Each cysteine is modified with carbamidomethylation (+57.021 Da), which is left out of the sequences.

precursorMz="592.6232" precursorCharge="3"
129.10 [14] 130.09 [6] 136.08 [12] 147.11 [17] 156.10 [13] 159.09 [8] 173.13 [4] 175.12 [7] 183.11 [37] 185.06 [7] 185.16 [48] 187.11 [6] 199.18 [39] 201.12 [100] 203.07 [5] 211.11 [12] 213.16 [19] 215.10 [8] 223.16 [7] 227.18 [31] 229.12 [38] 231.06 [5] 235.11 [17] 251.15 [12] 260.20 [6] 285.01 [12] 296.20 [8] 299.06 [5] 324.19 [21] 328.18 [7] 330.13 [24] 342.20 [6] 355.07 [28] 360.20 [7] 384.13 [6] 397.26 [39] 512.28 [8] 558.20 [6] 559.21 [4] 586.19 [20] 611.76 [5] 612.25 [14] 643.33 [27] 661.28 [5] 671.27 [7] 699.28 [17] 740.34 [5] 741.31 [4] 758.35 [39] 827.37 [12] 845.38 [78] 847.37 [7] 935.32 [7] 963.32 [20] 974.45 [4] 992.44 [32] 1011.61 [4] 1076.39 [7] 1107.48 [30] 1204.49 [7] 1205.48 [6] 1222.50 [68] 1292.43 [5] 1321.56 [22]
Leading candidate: EVILVDDFSDMDHLK
Certainty: 0.99
Chemical formula: C78H122N18O27S | Precursor mass error: +1.7 ppm | Bond coverage: 13 of 14 | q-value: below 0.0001 | Protein match: Polypeptide N-acetylgalactosaminyltransferase (MEDL_27625, A0A8S3RZH6) | Position in protein: 235-249 | Measured neutral mass: 1774.848 Da
Peak identities:
mz,ion
201.12,a(2)
845.38,y(7)
1222.50,y(10)
185.16,int(VI-28)
758.35,y(6)
199.18,int(IL-28)
397.26,y(3)
229.12,b(2)
992.44,y(8)
227.18,int(IL)
1107.48,y(9)
643.33,y(5)
330.13,int(VDD)
1321.56,y(11)
324.19,b(3)-18
213.16,int(VI)
235.11,int(FS)
147.11,y(1)
129.10,y(1)-18
211.11,b(2)-18
251.15,int(HL)
827.37,y(7)-18
215.10,int(VD)
512.28,y(4)
185.06,int(SD-18)
1204.49,y(10)-18
223.16,int(HL-28)
1205.48,y(10)-17
342.20,b(3)
187.11,int(VD-28)
384.13,int(MDH)
130.09,y(1)-17
260.20,y(2)
611.76,y(10)^2
740.34,y(6)-18
231.06,int(DD)
203.07,int(SD)
974.45,y(8)-18

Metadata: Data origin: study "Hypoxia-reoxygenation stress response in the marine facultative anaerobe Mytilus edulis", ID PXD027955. The sample comes from Mytilus edulis. Recorded for this sample: material: digestive gland mitochondria; extract: phosphoprotein enrichment; treatment: hypoxia-reoxygenation (10 min anoxia, 15 min reoxygenation). The digestion used trypsin. Instrument | Q Exactive.